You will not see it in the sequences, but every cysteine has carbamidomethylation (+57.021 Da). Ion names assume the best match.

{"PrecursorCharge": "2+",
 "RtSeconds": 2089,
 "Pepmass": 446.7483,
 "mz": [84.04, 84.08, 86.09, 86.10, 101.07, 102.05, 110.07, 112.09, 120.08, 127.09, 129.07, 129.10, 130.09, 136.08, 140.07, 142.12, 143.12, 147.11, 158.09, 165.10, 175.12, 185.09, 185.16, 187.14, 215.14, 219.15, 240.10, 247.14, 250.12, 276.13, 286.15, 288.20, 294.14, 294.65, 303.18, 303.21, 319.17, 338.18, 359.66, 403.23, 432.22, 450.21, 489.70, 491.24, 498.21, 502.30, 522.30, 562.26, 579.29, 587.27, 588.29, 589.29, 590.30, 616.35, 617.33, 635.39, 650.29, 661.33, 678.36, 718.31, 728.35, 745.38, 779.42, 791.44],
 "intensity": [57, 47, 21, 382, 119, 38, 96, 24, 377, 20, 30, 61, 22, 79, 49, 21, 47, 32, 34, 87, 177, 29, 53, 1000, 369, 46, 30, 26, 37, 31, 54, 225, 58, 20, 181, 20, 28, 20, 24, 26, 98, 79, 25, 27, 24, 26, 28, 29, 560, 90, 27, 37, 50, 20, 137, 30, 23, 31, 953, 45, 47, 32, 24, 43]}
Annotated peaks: 175.12 y1+; 303.21 y2+; 579.29 y4+; 678.36 y5+; 791.44 y6+; 215.14 b2+; 590.30 b5+; 158.09 y1-NH3+; 562.26 y4-NH3+; 661.33 y5-NH3+; 187.14 a2+; 84.04 imm E-H2O; 84.08 imm K-NH3; 86.10 imm L/I; 102.05 imm E; 112.09 imm R-NH3
Proposed peptide: TIVEM(+15.99)KR
Assignment confidence: 0.95
Backbone bonds with an ion: 5 of 6
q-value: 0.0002
Protein match: CRAL-TRIO domain-containing protein (TGME49_215160, A0A125YPS2)
Residues: 184-190
Organism: Toxoplasma gondii
Observed mass: 891.482 Da
Order not shown by the fragments: E4-M5
Likely also present: FQDVDIR, 2+, precursor 446.73. Ions: 276.13 b2+; 288.20 y2+; 403.23 y3+; 502.30 y4+; 617.33 y5+; 745.38 y6+

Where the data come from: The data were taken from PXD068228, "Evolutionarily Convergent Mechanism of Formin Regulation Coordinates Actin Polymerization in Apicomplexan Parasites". Source organism: Toxoplasma gondii ME49. Sample conditions: strain: ME49; extract: in-gel tryptic digest. The digesting enzyme was trypsin. What were the spectra measured on? Orbitrap Eclipse.